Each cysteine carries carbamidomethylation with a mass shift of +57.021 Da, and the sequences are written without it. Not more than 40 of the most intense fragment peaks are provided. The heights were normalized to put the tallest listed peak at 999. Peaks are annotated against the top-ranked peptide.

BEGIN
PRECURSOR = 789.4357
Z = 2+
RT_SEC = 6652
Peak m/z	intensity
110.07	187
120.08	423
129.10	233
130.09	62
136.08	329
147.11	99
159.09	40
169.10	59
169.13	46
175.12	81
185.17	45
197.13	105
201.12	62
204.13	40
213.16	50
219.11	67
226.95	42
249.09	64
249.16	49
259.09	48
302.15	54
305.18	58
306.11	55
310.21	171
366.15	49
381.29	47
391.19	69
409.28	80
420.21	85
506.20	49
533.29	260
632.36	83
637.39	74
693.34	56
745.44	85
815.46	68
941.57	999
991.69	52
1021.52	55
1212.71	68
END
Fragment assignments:
120.08 → immonium F
129.10 → y1-18
130.09 → y1-17
147.11 → y1
169.13 → internal-PV-28
185.17 → internal-VL-28
197.13 → internal-PV
204.13 → y2
213.16 → internal-VL
219.11 → b2
249.09 → internal-M(ox)T
302.15 → b3-64
305.18 → y3
306.11 → internal-M(ox)TG
310.21 → internal-IPV
366.15 → b3
409.28 → internal-PVLV
420.21 → y4
506.20 → b5-18
533.29 → y5
632.36 → y6
637.39 → internal-PVLVLD
745.44 → y7
941.57 → y9
1212.71 → y12
Peptide matches: {"FAM(ox)TGIPVLVLDTGK": "99%"}
Mods: oxidation on M3 | Elemental formula: C72H120N16O21S | Monoisotopic mass: 1576.8535 Da | Precursor neutral mass: 1576.857 Da

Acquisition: Sample organism: Mytilus edulis. Experimental condition: material: digestive gland mitochondria; extract: phosphoprotein enrichment; treatment: normoxic control. The protease used was trypsin. Measurements were performed with Q Exactive as the instrument.